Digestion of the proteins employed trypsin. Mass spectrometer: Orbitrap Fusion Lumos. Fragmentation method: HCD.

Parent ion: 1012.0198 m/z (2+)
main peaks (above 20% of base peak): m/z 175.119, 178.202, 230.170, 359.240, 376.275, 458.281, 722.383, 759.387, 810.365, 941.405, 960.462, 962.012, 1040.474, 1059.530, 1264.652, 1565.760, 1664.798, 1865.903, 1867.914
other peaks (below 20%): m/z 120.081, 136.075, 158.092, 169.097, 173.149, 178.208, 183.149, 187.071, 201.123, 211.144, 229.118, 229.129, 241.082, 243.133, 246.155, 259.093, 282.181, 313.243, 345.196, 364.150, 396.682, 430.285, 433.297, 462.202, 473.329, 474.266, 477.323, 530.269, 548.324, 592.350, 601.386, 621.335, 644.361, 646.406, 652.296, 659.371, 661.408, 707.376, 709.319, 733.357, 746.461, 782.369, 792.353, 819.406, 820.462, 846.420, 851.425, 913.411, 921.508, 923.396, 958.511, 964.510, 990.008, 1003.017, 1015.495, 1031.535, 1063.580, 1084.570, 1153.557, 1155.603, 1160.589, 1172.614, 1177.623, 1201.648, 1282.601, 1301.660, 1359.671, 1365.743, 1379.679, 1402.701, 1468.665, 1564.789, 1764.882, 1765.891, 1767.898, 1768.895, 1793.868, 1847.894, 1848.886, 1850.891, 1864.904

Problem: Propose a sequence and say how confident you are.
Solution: {"[TMT6plex]-K[Succinyl]WDSNVIETFDIAR": "90%"}

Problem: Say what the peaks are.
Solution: 120.081 Imm-F, 158.092 y1-NH3, 175.119 y1, 229.129 y2-NH3, 230.170 cleaved tag, 246.155 y2, 359.240 y3, 364.150 int(TFD), 430.285 a1, 458.281 b1, 474.266 y4, 621.335 y5, 644.361 b2, 722.383 y6, 759.387 b3, 846.420 b4, 851.425 y7, 960.462 b5, 964.510 y8, 1003.017 prec-H2O 2+, 1031.535 a6, 1059.530 b6, 1063.580 y9, 1160.589 y10-NH3, 1172.614 b7, 1177.623 y10, 1264.652 y11, 1301.660 b8, 1379.679 y12, 1402.701 b9, 1565.760 y13, 1664.798 b11